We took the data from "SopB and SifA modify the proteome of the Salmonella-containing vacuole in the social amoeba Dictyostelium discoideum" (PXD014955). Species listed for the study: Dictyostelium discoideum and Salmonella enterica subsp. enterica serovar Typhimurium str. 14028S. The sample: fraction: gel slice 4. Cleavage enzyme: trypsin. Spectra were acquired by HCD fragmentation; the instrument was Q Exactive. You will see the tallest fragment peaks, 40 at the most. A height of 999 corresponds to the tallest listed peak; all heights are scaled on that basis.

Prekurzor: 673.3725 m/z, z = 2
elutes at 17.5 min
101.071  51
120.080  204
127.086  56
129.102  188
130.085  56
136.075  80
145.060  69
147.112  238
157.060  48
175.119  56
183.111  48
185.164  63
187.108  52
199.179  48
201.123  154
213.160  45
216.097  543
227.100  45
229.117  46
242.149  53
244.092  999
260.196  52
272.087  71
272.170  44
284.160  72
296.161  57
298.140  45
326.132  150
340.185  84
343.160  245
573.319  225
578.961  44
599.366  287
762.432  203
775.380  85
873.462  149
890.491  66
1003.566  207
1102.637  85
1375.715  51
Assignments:
ion	m/z
y1 +K	147.112
y2 +I	260.196
y5 +PEL	599.366
y6 +Y	762.432
y7 +Q	890.491
y8 +L	1003.566
y9 +V	1102.637
b2 +[Carbamidomethyl]-DA	244.092
b3 +V	343.160
y1-H2O	129.102
y1-NH3	130.085
y7-NH3	873.462
a1	145.060
a2	216.097
int. VL-CO	185.164
int. VL	213.160
int. PE	227.100
int. LQ	242.149
int. PEL	340.185
imm Q	101.071
imm Y	136.075
Candidate: [Carbamidomethyl]-DAVLQYPELIK (prob. 0.35); D[Carbamidomethyl]AVLQYPELIK (prob. 0.35); none of these (prob. 0.30)